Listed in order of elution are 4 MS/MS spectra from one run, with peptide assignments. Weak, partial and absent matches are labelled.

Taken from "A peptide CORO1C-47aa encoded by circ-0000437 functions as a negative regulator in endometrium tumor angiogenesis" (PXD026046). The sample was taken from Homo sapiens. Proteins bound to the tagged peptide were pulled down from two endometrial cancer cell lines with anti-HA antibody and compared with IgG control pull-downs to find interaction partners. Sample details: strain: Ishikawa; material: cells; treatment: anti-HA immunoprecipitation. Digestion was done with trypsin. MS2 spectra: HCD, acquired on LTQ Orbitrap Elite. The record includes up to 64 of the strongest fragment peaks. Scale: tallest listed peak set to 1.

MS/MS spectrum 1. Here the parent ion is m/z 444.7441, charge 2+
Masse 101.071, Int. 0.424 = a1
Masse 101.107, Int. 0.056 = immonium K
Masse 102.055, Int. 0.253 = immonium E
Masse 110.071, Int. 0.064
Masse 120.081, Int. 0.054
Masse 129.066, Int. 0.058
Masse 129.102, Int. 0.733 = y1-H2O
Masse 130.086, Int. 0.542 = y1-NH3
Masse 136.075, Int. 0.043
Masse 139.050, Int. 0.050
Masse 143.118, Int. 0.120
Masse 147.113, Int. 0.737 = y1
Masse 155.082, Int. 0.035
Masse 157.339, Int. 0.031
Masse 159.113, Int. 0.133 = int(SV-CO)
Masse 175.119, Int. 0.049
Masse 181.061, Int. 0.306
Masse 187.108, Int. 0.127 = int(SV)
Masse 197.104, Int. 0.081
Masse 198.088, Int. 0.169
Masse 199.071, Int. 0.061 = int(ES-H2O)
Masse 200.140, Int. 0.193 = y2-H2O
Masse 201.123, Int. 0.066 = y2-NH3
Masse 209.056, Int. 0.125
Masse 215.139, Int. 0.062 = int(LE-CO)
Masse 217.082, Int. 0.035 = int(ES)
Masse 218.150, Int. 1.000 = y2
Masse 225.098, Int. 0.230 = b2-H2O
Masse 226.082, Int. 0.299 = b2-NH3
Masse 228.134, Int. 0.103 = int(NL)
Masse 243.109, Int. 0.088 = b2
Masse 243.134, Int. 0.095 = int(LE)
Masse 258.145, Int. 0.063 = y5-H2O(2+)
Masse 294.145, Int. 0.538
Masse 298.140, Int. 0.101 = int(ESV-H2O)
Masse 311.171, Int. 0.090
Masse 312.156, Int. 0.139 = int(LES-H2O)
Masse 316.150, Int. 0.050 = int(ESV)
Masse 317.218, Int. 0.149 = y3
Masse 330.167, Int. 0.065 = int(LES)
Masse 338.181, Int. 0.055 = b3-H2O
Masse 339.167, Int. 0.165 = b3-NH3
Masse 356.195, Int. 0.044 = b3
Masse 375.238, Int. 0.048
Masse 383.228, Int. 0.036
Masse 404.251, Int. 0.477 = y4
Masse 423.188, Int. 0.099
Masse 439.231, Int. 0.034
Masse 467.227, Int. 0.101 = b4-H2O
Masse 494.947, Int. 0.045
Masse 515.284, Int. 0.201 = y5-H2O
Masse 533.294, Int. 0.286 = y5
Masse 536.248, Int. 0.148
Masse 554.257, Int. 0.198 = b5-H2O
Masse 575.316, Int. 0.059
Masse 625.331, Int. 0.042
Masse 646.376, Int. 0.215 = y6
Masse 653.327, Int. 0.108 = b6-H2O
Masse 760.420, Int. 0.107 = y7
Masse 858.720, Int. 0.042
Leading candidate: QNLESVAK
Match confidence: confident
Elemental formula: C37H65N11O14 | Precursor error: +2.7 ppm | Cleavages seen: 7 of 7 | Protein's organism: Homo sapiens | Order taken from the database: none

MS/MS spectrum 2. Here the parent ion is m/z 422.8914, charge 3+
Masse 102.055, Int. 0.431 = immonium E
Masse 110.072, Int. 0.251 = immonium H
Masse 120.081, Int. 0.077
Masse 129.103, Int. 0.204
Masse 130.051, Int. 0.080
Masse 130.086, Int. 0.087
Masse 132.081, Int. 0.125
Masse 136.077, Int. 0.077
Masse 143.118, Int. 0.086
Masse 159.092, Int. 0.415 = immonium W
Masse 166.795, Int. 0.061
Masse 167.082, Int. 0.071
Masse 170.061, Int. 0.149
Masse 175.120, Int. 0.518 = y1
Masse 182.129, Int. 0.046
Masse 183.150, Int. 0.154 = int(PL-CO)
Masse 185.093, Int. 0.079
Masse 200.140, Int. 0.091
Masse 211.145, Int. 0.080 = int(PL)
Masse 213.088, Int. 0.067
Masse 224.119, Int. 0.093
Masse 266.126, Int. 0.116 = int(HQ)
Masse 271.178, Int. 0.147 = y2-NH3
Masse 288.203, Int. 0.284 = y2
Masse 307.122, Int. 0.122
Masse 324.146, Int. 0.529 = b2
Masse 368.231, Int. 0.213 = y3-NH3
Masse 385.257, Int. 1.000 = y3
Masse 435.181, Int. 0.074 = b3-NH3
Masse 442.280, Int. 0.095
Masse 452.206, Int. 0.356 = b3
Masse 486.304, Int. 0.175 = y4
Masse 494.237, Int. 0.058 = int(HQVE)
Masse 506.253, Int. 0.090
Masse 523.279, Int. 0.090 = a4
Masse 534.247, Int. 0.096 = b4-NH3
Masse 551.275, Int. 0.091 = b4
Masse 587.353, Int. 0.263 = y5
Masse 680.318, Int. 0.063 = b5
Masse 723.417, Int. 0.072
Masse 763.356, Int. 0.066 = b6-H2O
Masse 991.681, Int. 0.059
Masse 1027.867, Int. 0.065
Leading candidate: WHQVETTPLR
Match confidence: confident
Elemental formula: C57H87N17O16 | Precursor error: +0.6 ppm | Cleavages seen: 8 of 9 | Protein's organism: Homo sapiens | Order taken from the database: W1-H2

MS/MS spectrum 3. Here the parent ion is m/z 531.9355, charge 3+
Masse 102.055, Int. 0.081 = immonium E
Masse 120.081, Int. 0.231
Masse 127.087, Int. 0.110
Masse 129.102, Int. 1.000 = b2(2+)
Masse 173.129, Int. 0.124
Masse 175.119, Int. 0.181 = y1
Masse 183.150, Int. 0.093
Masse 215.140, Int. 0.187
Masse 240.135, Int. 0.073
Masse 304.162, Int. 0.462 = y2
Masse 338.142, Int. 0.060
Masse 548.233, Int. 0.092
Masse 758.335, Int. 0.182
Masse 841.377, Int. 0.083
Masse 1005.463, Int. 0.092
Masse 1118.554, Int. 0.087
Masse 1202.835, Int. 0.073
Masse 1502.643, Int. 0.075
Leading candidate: KKTGYGELNGNAGER
Match confidence: tentative

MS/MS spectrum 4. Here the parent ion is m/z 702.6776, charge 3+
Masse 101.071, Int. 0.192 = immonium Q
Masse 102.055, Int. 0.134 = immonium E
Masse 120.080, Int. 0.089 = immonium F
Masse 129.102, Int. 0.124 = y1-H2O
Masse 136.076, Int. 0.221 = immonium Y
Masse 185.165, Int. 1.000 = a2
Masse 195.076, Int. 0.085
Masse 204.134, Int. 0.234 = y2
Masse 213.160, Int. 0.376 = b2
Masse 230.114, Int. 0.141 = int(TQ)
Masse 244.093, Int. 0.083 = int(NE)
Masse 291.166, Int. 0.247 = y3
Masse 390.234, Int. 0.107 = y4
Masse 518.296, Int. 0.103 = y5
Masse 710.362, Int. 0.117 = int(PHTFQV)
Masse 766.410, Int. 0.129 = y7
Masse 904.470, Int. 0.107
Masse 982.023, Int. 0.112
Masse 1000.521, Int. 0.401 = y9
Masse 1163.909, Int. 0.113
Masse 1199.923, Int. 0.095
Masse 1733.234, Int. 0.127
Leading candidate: IVETQNEEYPHTFQVSGK
Match confidence: fairly confident
Elemental formula: C93H140N24O32 | Precursor error: +2.1 ppm | Cleavages seen: 7 of 17 | Protein's organism: Homo sapiens | Order taken from the database: I1-V2, E3-Y9, P10-H11, T12-F13, G17-K18